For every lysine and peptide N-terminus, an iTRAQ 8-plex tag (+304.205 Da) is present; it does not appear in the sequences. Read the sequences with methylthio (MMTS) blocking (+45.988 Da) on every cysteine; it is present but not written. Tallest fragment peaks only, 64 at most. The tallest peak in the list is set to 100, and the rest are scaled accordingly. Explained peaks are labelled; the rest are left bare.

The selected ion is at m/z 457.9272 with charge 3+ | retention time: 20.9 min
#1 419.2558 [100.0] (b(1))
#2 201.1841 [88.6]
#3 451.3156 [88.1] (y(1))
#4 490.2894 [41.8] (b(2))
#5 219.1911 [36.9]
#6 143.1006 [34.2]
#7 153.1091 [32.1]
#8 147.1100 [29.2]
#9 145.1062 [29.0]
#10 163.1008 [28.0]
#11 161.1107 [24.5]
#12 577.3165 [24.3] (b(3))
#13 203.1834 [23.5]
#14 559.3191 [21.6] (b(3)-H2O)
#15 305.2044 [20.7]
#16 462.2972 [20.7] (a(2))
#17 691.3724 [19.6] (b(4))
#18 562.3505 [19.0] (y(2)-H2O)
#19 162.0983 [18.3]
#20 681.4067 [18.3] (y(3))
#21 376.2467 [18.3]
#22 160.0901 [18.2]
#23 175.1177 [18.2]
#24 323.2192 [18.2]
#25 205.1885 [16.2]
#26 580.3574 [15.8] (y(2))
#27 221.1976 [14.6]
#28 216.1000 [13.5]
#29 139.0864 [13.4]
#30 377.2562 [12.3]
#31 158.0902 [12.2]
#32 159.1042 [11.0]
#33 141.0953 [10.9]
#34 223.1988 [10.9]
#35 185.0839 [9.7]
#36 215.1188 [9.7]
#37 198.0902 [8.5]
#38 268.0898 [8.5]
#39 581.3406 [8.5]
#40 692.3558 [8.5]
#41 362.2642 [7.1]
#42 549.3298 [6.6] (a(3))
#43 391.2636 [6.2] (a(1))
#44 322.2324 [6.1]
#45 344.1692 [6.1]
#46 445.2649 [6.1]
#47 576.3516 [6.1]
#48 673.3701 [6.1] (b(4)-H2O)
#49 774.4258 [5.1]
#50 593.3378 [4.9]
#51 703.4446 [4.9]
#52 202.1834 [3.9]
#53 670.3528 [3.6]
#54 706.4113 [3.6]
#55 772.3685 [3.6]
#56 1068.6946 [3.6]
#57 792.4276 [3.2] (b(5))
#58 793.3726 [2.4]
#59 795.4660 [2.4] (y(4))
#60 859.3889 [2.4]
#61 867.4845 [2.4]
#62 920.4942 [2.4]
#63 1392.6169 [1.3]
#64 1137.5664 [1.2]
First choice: NASNTEK
Confidence: 99%
Modifications: only the fixed ones
Formula: C43[13C]14H98N16[15N]2O20
Calculated mass: 1370.7615 Da
Precursor mass error: -1.3 ppm
Matched intensity: 37%
From protein: Nucleosome assembly protein 1-like 4 (NAP1L4, Q99733)
Protein's organism: Homo sapiens
Precursor neutral mass: 1370.760 Da
Residues the ladder does not order: none

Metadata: Species sampled: Homo sapiens. The sample: strain: Calu-3; material: cells. Peptides were produced with trypsin as the protease. Spectrometer: TripleTOF 5600.